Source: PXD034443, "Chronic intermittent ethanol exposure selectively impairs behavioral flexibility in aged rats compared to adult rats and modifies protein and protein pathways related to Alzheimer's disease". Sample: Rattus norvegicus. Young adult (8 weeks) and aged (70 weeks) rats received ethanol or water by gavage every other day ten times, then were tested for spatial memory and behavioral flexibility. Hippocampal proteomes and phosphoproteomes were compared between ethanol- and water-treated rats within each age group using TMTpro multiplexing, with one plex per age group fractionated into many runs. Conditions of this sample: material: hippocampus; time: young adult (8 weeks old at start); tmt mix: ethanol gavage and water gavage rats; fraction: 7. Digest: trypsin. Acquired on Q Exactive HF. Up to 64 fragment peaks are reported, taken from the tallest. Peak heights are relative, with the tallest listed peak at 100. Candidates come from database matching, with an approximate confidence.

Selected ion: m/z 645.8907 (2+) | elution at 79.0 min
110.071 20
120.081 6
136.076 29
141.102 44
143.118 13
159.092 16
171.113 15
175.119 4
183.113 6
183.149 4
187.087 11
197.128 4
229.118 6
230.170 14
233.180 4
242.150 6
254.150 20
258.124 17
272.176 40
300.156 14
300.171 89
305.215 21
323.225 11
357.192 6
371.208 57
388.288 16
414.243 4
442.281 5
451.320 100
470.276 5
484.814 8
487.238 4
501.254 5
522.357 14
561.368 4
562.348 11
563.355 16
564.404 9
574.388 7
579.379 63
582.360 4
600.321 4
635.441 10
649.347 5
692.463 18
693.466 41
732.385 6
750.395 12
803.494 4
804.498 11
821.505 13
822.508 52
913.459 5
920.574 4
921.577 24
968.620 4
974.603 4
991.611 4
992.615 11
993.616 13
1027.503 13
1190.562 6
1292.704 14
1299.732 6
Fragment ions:
143.118 internal AV-CO
159.092 imm(W)
171.113 internal AV
229.118 internal VE
242.150 internal LQ
258.124 internal WA
272.176 a2
300.156 internal AVE
300.171 b2
305.215 cleaved tag
357.192 internal WAV
371.208 b3
442.281 a4
451.320 y1
470.276 b4
561.368 y2-H2O
562.348 y2-NH3
579.379 y2
692.463 y3
803.494 y4-H2O
821.505 y4
920.574 y5
991.611 y6
Candidates, best first: {"LWAVELQK[+304.2071]": "99%"}
Modified residues: a TMTpro tag on K8
Theoretical neutral mass: 1289.7668 Da
Explained intensity: 51%
Bond coverage: 6 of 7
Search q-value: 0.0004
Organism: Rattus norvegicus
Precursor neutral mass: 1289.767 Da